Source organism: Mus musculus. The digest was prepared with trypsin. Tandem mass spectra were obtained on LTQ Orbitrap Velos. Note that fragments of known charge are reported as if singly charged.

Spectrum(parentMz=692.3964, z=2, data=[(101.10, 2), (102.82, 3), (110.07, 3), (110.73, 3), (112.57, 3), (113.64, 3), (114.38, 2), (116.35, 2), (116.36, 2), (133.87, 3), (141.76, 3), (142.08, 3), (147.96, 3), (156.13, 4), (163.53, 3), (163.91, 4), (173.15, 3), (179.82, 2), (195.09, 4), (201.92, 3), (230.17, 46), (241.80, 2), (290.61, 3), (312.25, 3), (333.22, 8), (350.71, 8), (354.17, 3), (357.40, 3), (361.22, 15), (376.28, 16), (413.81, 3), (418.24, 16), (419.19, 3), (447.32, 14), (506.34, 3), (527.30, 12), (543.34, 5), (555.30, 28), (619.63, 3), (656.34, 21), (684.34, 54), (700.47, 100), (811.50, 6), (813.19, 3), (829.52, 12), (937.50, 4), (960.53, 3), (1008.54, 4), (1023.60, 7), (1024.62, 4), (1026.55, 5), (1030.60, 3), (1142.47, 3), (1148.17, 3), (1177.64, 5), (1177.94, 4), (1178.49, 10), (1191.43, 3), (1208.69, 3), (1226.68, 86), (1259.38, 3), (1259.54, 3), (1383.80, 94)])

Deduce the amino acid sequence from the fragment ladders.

The 2+ precursor at m/z 692.3964 corresponds to a neutral mass of 1382.778 Da.

Series: y; read from: C-terminus; start: water plus a proton (19.018):
y1 376.28: +357.26 = K(+229.16)
y2 447.32: +71.04 = A
y? 700.47: +253.15 = a gap (could be P + R, in either order)
y? 829.52: +129.05 = E
y? 1023.60: +194.08 = a gap (could be G + H, in either order)
End of the y ladder to MH+: 360.19 = M with the terminal +229.16

b series, read from the N-terminus, starting from a proton (1.007):
b1 361.22: +360.21 = M with the terminal +229.16
b2 418.24: +57.02 = G
b3 555.30: +137.06 = H
b4 684.34: +129.04 = E
b? 937.50: +253.16 = a gap (could be P + R, in either order)
b? 1008.54: +71.04 = A
From the last b ion up to MH+ less water: 357.23 = K(+229.16)

Together the steps give (tmt)-MGHE<253.16>AK(tmt), with each open stretch written as its mass.

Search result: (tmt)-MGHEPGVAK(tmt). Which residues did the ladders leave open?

253.16: PGV, 253.143 by calculation
Peptide mass: 1382.775 Da (calculated).

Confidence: near certain
Interpreted peaks:
m/z 376.28: y1
m/z 447.32: y2
m/z 700.47: y5
m/z 829.52: y6
m/z 1023.60: y8
m/z 361.22: b1
m/z 418.24: b2
m/z 555.30: b3
m/z 684.34: b4
m/z 937.50: b7
m/z 1008.54: b8
m/z 811.50: y6-18
m/z 333.22: a1
m/z 527.30: a3
m/z 656.34: a4
m/z 1383.80: precursor
m/z 110.07: imm. H
m/z 230.17: tag ion